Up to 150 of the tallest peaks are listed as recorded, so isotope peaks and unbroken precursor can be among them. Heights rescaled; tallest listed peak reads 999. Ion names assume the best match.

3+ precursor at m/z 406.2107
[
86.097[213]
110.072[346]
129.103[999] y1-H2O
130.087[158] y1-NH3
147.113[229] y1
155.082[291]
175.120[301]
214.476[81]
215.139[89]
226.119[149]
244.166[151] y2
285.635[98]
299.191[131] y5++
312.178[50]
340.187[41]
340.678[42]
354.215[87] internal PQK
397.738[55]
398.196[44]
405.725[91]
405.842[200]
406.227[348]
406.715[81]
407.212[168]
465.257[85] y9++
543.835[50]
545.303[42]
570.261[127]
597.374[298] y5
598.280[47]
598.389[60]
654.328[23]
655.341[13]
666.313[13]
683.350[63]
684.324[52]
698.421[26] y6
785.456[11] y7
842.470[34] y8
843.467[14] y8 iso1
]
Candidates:
1) EASSGSTPQKPK: firm
Molecular formula: C50H85N15O20; Share of listed intensity explained: 41%; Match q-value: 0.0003; From protein: Treacle protein (Tcof1, O08784); Position in protein: 1108-1119; Species: Mus musculus; Order taken from the database: E1-S3, P8-K10

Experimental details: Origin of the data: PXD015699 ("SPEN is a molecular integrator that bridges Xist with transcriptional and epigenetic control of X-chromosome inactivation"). Species of origin: Mus musculus. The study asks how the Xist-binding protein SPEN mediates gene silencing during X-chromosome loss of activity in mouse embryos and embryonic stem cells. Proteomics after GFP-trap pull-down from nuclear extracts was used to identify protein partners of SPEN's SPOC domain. Proteolysis: trypsin. Peptides were fragmented with HCD and the spectra were recorded on Q Exactive HF-X.